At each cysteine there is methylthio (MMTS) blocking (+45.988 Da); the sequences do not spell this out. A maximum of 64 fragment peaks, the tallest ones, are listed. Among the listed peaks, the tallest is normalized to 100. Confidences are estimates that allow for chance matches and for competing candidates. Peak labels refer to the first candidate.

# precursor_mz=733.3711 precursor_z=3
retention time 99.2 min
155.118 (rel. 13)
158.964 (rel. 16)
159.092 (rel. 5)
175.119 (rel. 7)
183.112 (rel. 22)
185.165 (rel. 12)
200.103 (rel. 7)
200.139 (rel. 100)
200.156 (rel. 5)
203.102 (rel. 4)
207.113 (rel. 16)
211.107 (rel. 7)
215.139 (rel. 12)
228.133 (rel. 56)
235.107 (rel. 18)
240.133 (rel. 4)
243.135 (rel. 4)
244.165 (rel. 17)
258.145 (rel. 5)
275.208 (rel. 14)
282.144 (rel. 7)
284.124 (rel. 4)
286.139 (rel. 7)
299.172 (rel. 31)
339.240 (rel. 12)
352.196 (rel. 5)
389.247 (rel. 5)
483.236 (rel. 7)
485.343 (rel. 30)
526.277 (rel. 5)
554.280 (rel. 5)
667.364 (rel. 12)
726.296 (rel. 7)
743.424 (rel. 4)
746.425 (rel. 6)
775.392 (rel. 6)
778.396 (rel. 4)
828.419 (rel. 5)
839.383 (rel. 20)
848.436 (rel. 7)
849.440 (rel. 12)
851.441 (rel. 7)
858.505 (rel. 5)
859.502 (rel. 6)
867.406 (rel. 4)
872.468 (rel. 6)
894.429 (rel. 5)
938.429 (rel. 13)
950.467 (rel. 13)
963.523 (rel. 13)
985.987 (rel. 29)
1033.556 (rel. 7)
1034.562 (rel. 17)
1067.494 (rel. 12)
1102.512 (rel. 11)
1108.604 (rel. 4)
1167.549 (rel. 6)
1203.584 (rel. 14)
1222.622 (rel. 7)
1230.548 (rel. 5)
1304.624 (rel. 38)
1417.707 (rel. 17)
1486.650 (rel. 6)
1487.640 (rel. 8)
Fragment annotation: a2 at 200.139, b2 at 228.133, y11 at 1304.624, b3 at 299.172, y4 at 485.343, y17++ at 985.987, y12 at 1417.707, y10 at 1203.584, y2 at 275.208, y16++ at 950.467, internal PIK at 339.240, internal IT at 215.139, y9 at 1102.512, internal LMTH at 483.236, b2-NH3 at 211.107, b3-NH3 at 282.144, y7 at 872.468, internal THI at 352.196, y14++ at 828.419, b5-NH3 at 526.277, y6 at 743.424, internal TT at 203.102
Candidates:
1. NLALMTHITTDDEEEPIKK (prob. 0.99)
PTMs: none | Formula: C94H156N24O34S | Mass error: -1.0 ppm | Intensity explained: 54% | Bond coverage: 11 of 18 | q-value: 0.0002 | Precursor neutral mass: 2197.091 Da

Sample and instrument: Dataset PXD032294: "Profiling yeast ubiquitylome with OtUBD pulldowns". Derived from Saccharomyces cerevisiae. Recorded for this sample: material: whole cell lysate, affinity pulldown eluate; medium: YPD; time: mid-exponential phase. Protein digestion was performed with trypsin. The data come from Q Exactive.